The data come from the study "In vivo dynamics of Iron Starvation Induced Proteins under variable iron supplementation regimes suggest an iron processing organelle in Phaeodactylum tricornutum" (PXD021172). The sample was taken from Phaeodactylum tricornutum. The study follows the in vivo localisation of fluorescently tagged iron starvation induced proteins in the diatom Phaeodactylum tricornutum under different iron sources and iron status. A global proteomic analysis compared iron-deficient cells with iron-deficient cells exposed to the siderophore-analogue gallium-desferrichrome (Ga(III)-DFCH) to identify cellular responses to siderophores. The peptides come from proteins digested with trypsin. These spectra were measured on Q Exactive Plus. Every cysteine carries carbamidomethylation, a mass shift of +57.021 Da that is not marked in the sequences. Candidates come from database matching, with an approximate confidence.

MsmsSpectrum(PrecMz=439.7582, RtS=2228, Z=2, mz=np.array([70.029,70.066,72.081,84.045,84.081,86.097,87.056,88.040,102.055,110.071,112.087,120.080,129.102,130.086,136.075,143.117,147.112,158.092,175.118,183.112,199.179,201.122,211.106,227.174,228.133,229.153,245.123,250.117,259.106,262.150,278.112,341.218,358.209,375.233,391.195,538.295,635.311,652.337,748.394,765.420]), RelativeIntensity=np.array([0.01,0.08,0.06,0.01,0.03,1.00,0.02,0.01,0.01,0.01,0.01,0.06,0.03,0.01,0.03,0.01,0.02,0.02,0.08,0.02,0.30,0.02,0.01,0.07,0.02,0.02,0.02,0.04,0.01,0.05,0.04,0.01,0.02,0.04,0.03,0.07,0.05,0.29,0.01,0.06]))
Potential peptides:
1. LLNYLSR (70%)
2. LINYISR (30%)
Observed mass: 877.502 Da
Peaks accounted for, taking the likeliest candidate: 86.10: immonium L/I; 87.06: immonium N; 112.09: immonium R-NH3; 136.08: immonium Y; 158.09: y1-NH3; 175.12: y1; 183.11: LS-H2O internal; 199.18: a2; 201.12: LS internal; 227.17: b2; 228.13: LN internal; 245.12: y2-NH3; 250.12: NY-CO internal; 262.15: y2; 278.11: NY internal; 341.22: b3; 358.21: y3-NH3; 375.23: y3; 391.20: LNY internal; 538.30: y4; 635.31: y5-NH3; 652.34: y5; 748.39: y6-NH3; 765.42: y6